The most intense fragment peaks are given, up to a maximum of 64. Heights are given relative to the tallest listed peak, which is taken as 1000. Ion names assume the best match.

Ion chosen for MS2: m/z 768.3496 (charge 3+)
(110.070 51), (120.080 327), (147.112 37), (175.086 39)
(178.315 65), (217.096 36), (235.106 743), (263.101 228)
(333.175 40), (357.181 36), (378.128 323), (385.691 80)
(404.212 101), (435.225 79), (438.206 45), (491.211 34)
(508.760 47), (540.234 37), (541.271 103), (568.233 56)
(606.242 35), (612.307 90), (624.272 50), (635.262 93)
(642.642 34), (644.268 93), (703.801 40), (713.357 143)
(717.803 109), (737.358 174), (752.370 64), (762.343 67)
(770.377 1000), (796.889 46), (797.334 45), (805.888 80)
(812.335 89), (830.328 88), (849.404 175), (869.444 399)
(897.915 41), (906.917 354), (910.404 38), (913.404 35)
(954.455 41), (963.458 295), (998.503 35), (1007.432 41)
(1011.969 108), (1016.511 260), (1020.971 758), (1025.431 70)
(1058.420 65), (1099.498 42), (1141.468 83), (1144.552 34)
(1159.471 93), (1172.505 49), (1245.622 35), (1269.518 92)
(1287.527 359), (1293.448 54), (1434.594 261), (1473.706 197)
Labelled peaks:
110.070  imm. H
120.080  imm. F
147.112  y1+
235.106  a2+
263.101  b2+
333.175  y3+
357.181  y7++
378.128  b3+
385.691  y8++
404.212  y4+
435.225  y9++
491.211  b4+
508.760  y10++
541.271  y5+
606.242  b5+
612.307  y6+
635.262  b11-H2O++
642.642  y18+++
644.268  b11++
713.357  y7+
717.803  b12++
737.358  y14++
752.370  y8-H2O+
762.343  parent-H2O+++
770.377  y8+
796.889  y15-H2O++
805.888  y15++
830.328  b7+
849.404  y16++
869.444  y9+
897.915  y17-H2O++
906.917  y17++
954.455  y18-H2O++
963.458  y18++
998.503  y10-H2O+
1011.969  y19-H2O++
1016.511  y10+
1020.971  y19++
1058.420  b9+
1141.468  b10-H2O+
1159.471  b10+
1245.622  y12+
1269.518  b11-H2O+
1287.527  b11+
1434.594  b12+
1473.706  y14+
Interpretation: DFDLDSHPMTQFVGTAHAGEK
Reliability: 99%
Other possibilities: none in contention
Mods: none
Formula: C100H147N27O34S
Precursor mass error: -2.4 ppm
Share of listed intensity explained: 90%
Order not fixed by the main ion series: D1-F2, P8-M9, G19-E20

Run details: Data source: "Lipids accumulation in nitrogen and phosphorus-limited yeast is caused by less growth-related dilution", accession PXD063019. The study covers Yarrowia lipolytica and Rhodotorula toruloides. Recorded for this sample: strain: IFO0880; material: cells; method: label-free data-dependent acquisition, Orbitrap Fusion Lumos. Digest: trypsin. These are HCD spectra.